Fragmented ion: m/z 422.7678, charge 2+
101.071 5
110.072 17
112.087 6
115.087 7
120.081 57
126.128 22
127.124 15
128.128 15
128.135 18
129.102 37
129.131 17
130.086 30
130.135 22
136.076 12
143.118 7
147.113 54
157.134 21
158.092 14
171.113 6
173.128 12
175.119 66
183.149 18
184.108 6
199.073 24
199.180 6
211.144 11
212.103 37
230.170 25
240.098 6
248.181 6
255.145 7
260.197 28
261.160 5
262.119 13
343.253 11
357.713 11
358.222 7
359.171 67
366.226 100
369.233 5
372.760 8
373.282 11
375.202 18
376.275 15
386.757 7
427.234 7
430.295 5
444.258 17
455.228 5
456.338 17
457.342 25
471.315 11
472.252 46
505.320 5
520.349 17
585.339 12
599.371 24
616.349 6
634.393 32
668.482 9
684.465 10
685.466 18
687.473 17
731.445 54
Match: IPNFILK, probability 99%
Modifications: none; Molecular formula: C42H69N9O9; Theoretical neutral mass: 843.5218 Da; Precursor mass error: -0.9 ppm; Matched intensity: 50%; Bonds covered: 6 of 6; Protein's organism: Homo sapiens; Termini: one end was not made by the enzyme; Residues the ladder does not order: none
Marked peaks:
120.081	F immonium
129.102	y(1)-H2O
130.086	y(1)-NH3
147.113	y(1)
183.149	a(2)
211.144	b(2)
260.197	y(2)
357.713	y(6)-NH3 2+
359.171	internal-PNF
366.226	y(6) 2+
373.282	y(3)
375.202	internal-NFI
444.258	a(4)
455.228	b(4)-NH3
472.252	b(4)
520.349	y(4)
585.339	b(5)
634.393	y(5)
731.445	y(6)

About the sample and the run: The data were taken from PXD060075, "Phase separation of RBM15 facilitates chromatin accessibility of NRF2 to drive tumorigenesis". The sample originates from Homo sapiens. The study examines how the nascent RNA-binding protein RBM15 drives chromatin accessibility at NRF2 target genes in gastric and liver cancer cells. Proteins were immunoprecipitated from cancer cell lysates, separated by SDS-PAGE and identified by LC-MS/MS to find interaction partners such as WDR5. Sample details: extract: immunoprecipitate, in-gel digest. The protease used was trypsin. The instrument in this experiment was Q Exactive; ions were fragmented by HCD.